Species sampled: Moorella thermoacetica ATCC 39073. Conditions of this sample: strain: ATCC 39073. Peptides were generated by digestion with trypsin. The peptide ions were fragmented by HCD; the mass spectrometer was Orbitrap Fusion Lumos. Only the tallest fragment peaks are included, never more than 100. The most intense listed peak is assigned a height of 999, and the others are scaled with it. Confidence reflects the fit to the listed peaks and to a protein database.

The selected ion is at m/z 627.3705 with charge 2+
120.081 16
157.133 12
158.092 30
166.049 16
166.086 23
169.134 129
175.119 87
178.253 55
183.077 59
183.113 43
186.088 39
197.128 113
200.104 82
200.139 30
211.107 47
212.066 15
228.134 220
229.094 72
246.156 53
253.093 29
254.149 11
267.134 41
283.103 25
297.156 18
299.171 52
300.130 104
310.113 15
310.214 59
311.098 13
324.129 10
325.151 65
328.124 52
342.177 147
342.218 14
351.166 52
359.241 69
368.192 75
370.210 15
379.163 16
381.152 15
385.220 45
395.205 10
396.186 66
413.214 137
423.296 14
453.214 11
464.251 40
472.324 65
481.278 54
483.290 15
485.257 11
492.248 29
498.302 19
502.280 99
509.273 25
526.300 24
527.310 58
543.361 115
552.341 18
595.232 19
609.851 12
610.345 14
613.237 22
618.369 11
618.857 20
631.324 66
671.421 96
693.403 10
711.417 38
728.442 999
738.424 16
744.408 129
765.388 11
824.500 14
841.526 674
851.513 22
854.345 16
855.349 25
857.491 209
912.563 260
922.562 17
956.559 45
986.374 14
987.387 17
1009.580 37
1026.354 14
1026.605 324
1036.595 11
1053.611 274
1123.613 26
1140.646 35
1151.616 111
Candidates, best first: {"LNNALGQALLAR": "99%"}
Calculated mass: 1252.7252 Da
Precursor error: +1.0 ppm
Bonds covered: 11 of 11
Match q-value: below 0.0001
Precursor neutral mass: 1252.726 Da
Fragment ions: 158.092 is y1-NH3, 175.119 is y1, 186.088 is int(NA), 200.139 is a2, 211.107 is b2-NH3, 228.134 is b2, 229.094 is int(NN), 246.156 is y2, 299.171 is int(NAL), 300.130 is int(NNA), 325.151 is b3-NH3, 342.177 is b3, 359.241 is y3, 370.210 is int(ALGQ), 385.220 is a4, 395.205 is b4-H2O, 396.186 is b4-NH3, 413.214 is b4, 472.324 is y4, 498.302 is a5, 509.273 is b5-NH3, 526.300 is b5, 543.361 is y5, 618.369 is precursor-H2O²⁺, 618.857 is precursor-NH3²⁺, 671.421 is y6, 711.417 is y7-NH3, 728.442 is y7, 765.388 is b8-NH3, 824.500 is y8-NH3, 841.526 is y8, 912.563 is y9, 1009.580 is y10-NH3, 1026.605 is y10, 1123.613 is y11-NH3, 1140.646 is y11
Looks chimeric with: AQPVLLEPVMR/2 at m/z 626.86, with 200.104 is b2, 297.156 is b3, 502.280 is y4, 631.324 is y5, 744.408 is y6, 857.491 is y7, 956.559 is y8, 1053.611 is y9